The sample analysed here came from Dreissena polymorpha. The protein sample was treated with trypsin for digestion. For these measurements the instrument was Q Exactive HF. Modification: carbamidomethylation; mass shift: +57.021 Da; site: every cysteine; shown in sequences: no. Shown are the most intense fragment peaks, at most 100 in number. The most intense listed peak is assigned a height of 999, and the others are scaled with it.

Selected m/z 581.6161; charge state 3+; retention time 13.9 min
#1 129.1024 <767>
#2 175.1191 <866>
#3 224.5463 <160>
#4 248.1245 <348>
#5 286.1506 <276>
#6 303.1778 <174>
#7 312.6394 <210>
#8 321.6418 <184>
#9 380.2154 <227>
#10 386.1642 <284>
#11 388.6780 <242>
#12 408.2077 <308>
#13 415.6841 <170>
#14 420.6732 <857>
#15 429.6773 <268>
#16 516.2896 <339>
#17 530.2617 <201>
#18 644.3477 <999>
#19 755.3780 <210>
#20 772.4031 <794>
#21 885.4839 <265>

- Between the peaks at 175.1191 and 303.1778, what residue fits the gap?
  The gap is 128.0587, which matches glutamine (Q), residue mass 128.0586.

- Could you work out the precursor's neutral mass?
  1741.826 Da, from (m/z − 1.00728) × 3.

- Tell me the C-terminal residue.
  The residue is arginine (R).

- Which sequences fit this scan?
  {"RNHSM[Oxidation]ESLQQNVQR": "almost certain, 99%"}

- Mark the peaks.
  y(1) = 175.1191, y(2) = 303.1778, y(4) = 516.2896, y(5) = 644.3477, y(6) = 772.4031, y(7) = 885.4839, b(3) = 408.2077, b(4)²⁺ = 248.1245, b(5)²⁺ = 321.6418, b(6)²⁺ = 386.1642, b(7)²⁺ = 429.6773, y(2)-NH3 = 286.1506, y(6)-NH3 = 755.3780, b(5)-H2O²⁺ = 312.6394, b(7)-H2O²⁺ = 420.6732, a(3) = 380.2154

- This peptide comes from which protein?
  60S ribosomal protein L13 (DPMN_177720, A0A9D4IKG3), residues 103 to 116.

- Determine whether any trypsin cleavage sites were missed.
  Missed cleavages: 1; C-terminal to R1.